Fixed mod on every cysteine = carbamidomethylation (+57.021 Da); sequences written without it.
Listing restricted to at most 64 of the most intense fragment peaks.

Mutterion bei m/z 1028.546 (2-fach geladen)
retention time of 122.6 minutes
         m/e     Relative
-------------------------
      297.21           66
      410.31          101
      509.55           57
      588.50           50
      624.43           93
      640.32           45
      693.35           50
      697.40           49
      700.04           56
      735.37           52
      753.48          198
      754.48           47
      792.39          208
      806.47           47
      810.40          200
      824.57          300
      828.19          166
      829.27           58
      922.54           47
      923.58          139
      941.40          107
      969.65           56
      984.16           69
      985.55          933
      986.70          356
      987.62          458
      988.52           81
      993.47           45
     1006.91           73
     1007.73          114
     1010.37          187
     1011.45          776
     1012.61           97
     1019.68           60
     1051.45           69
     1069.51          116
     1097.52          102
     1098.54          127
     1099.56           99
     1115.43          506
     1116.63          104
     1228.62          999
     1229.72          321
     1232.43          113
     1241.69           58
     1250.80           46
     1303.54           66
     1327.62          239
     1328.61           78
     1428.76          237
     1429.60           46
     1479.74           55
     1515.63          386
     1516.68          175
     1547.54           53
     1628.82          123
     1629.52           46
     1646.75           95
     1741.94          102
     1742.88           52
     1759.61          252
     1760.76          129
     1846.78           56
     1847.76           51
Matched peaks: 297.21 (y3 +SGK(+6)) | 410.31 (y4 +L) | 624.43 (y6 +DV) | 753.48 (y7 +E) | 824.57 (y8 +A) | 987.62 (y9 +Y) | 1115.43 (y10 +Q) | 1228.62 (y11 +L) | 1327.62 (y12 +V) | 1428.76 (y13 +T) | 1515.63 (y14 +S) | 1628.82 (y15 +L) | 828.19 (b8) | 941.40 (b9 +L) | 1069.51 (b10 +Q) | 1232.43 (b11 +Y) | 1303.54 (b12 +A) | 1547.54 (b14 +ED) | 1646.75 (b15 +V) | 1759.61 (b16 +L) | 1846.78 (b17 +S) | 735.37 (y7-H2O) | 1097.52 (y10-H2O) | 1098.54 (y10-NH3) | 810.40 (b8-H2O) | 923.58 (b9-H2O) | 1051.45 (b10-H2O) | 1741.94 (b16-H2O) | 1019.68 (prec-H2O²⁺) | 754.48 (y7 M+1) | 829.27 (b8 M+1) | 988.52 (y9 M+1) | 1099.56 (y10-NH3 M+1) | 1229.72 (y11 M+1) | 1328.61 (y12 M+1) | 1429.60 (y13 M+1) | 1516.68 (y14 M+1) | 1760.76 (b16 M+1) | 1847.76 (b17 M+1)
Leading candidate: IQDALSTVLQYAEDVLSGK(+6)
Match probability: 0.99
Modified residues: a heavy SILAC label on K19
Explained intensity: 64%
Backbone bonds with an ion: 14 of 18
Protein: Eukaryotic translation initiation factor 3 subunit F (Eif3f, Q9DCH4)
Observed mass: 2055.077 Da
Order not shown by the fragments: I1-A4, G18-K19

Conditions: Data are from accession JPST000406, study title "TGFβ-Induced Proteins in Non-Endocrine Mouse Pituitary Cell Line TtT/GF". Taxonomy: Mus musculus. Experimental condition: strain: TtT/GF; material: cultured cells; silac mix: vehicle (light) and SB431542 TGFβ receptor I inhibitor (heavy); fraction: fraction 1. Proteolytic enzyme: trypsin. What were the spectra measured on? LTQ Orbitrap. Expect fragment mass errors of up to 0.5 m/z.